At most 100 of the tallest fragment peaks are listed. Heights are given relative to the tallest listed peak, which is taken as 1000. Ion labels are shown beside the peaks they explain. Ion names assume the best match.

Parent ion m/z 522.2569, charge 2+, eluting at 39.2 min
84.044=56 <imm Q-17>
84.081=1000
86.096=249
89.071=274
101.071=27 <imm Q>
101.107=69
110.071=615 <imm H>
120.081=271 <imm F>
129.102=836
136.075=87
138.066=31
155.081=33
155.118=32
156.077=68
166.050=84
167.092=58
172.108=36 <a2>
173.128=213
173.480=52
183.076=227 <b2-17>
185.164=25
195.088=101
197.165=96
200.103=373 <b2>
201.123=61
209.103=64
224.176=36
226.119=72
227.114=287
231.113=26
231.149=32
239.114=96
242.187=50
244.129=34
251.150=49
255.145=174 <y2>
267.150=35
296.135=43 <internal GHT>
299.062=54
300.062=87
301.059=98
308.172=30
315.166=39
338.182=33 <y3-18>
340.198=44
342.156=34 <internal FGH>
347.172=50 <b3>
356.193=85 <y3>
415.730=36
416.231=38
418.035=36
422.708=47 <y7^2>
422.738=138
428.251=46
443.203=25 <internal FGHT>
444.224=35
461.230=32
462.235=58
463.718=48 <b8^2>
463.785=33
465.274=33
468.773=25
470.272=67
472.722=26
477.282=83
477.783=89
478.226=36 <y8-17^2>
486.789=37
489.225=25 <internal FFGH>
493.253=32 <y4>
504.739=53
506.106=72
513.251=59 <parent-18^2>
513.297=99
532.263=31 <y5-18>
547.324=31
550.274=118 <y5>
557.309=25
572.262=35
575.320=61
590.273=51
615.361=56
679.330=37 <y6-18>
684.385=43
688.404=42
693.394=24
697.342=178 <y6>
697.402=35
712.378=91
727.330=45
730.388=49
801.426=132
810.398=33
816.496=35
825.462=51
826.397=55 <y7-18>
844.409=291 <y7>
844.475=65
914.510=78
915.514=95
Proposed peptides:
#1 AQFFGHTHV, 99%
Mods: none
Molecular formula: C49H66N14O12
Monoisotopic mass: 1042.4985 Da
Precursor error: +0.8 ppm
Bond coverage: 7 of 8
Organism: Homo sapiens
Precursor neutral mass: 1042.499 Da
Stretches of unproven order: A1-Q2
Probably mixed in: KLADKFIHA (2+), giving y2 227.114, b2 242.187, y3 340.198, b4 428.251, y5 615.361, y6 730.388, y7 801.426, b7 816.496, y8 914.510

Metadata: Source species: Homo sapiens. Recorded for this sample: run type: fraction series; strain: SK-N-MC expressing HLA-A*02:01; material: cells; health: Ewing sarcoma; treatment: interferon gamma; dose: 100 IU/mL; time: 24 h; extract: HLA class I peptides (bb7.2 immunoprecipitation); fraction: 7. The analysis was done without digesting the sample with a protease. MS/MS on Orbitrap Fusion, fragmentation by HCD.